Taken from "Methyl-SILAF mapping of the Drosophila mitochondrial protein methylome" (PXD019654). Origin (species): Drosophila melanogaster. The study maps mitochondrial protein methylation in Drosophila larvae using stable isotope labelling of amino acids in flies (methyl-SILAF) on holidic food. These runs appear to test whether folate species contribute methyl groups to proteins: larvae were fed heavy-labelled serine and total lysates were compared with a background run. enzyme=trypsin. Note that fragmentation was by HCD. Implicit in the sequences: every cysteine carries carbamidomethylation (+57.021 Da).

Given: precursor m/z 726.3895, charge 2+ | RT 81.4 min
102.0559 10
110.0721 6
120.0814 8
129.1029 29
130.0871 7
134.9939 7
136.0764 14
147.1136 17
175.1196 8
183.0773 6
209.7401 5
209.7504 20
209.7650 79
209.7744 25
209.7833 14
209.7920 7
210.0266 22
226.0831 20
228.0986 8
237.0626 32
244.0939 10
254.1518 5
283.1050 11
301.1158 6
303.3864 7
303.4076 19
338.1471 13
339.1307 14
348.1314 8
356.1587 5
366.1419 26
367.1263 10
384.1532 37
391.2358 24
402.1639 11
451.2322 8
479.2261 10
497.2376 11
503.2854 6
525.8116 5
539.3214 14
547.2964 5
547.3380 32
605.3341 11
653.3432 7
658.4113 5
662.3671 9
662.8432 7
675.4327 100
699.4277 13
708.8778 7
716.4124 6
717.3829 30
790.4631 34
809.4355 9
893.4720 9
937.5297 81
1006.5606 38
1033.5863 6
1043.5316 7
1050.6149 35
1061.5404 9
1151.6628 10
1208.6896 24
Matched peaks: 147.1136 (y1); 391.2358 (y3); 547.3380 (y4); 675.4327 (y5); 790.4631 (y6); 937.5297 (y7); 1050.6149 (y8); 525.8116 (y8++); 1151.6628 (y9); 1208.6896 (y10); 244.0939 (b2); 301.1158 (b3); 402.1639 (b4); 1061.5404 (b9); 129.1029 (y1-H2O); 130.0871 (y1-NH3); 658.4113 (y5-NH3); 1033.5863 (y8-NH3); 226.0831 (b2-H2O); 283.1050 (b3-H2O); 384.1532 (b4-H2O); 497.2376 (b5-H2O); 1043.5316 (b9-H2O); 102.0559 (a1); 717.3829 (p-H2O++); 120.0814 (imm. F)
Sequences that fit:
1. ENGTIFDKRPFK, probability 0.99
Mods: none | Monoisotopic mass: 1450.7569 Da | Intensity explained: 53% | Taxon: Drosophila melanogaster | Observed mass: 1450.764 Da